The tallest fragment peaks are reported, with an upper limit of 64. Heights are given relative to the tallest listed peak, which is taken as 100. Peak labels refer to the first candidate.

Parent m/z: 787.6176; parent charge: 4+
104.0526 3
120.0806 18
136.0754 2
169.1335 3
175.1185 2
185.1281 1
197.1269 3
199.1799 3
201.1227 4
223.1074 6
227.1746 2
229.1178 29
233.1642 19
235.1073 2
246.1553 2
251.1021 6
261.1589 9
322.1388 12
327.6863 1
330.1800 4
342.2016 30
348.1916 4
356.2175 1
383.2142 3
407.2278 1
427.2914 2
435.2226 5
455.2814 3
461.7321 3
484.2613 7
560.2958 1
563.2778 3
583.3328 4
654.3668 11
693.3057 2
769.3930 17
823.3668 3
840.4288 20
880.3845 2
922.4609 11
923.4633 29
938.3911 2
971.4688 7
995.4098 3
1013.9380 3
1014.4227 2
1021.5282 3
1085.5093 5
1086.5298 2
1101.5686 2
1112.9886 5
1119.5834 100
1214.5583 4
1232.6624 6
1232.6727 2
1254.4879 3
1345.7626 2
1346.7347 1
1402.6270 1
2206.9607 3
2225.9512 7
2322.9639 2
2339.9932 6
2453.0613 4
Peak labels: 104.0526 [M immonium], 120.0806 [F immonium], 136.0754 [Y immonium], 175.1185 [y1], 233.1642 [a2], 246.1553 [y2], 261.1589 [b2], 322.1388 [SYA internal], 327.6863 [y6^2+], 330.1800 [b3-H2O], 348.1916 [b3], 383.2142 [y3], 435.2226 [LSYA internal], 484.2613 [y4], 583.3328 [y5], 654.3668 [y6], 693.3057 [y13-NH3^2+], 769.3930 [y7], 840.4288 [y8], 971.4688 [y9], 1013.9380 [y19^2+], 1085.5093 [y10], 1112.9886 [y21^2+], 1214.5583 [y11], 1402.6270 [y13], 2206.9607 [y21-H2O], 2322.9639 [y22-NH3], 2339.9932 [y22], 2453.0613 [y23]
Top candidate: FLSYALIDPTHEGTAEGMENMADAVTHAR - 99%
Chemical formula: C135H207N37O46S2 | Calculated mass: 3146.4437 Da | Precursor error: -0.8 ppm | Explained intensity: 40% | Bonds covered: 18 of 28 | Stretches of unproven order: F1-L2, Y4-L6, P9-T10, H11-E16, G17-M18
Another precursor seems to contribute: VEILPVPYVTEASR (2+), giving 229.1178 [b2], 342.2016 [b3], 563.2778 [y5], 922.4609 [y8], 1021.5282 [y9]

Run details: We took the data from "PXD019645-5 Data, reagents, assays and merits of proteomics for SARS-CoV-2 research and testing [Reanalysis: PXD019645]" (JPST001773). The proteins were cleaved with trypsin. Which instrument? Orbitrap Fusion Lumos.